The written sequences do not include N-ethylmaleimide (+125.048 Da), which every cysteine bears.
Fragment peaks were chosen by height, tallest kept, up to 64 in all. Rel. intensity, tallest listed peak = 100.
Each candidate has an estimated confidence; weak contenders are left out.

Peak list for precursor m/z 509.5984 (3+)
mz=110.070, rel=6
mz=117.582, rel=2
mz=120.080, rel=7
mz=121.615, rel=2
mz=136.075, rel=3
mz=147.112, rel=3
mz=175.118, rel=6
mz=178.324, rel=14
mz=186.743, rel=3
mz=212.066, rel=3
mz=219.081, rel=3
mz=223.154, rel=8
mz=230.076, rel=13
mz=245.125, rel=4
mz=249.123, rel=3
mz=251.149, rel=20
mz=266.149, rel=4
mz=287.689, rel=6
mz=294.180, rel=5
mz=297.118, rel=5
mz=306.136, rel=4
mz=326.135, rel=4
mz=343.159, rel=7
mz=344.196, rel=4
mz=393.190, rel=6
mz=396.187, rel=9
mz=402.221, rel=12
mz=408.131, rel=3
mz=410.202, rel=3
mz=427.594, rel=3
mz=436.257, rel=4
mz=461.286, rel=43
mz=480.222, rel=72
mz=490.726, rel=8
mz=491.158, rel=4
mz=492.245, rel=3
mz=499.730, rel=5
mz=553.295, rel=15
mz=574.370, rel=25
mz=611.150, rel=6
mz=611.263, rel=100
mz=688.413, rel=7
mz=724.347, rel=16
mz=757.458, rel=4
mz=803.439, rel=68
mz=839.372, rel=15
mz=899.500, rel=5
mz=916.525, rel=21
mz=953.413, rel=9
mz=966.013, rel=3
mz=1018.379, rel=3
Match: HLPLINDLMSMSR
Estimated confidence: 99%
PTMs: none
Formula: C65H111N19O19S2
Bond coverage: 9 of 12
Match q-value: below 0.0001
Measured neutral mass: 1525.773 Da
Peptide ends: one end was not made by the enzyme
Residues whose order the peaks leave open: H1-L2, P3-L4, M11-S12
Fragment ions: Imm-H 110.070, y_1 175.118, int. MS 219.081, a_2 223.154, int. ND 230.076, y_2-NH3 245.125, b_2 251.149, b_5(2+) 287.689, y_5(2+) 306.136, int. IND 343.159, y_3 393.190, b_7(2+) 402.221, b_4 461.286, y_4 480.222, int. PLIND 553.295, b_5 574.370, y_5 611.263, b_6 688.413, y_6 724.347, b_7 803.439, y_7 839.372, b_8-NH3 899.500, b_8 916.525, y_8 953.413

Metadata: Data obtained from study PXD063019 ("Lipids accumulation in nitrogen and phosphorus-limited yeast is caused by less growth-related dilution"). Species in the dataset: Yarrowia lipolytica and Rhodotorula toruloides. Digestion was done with trypsin. Fragmentation = HCD.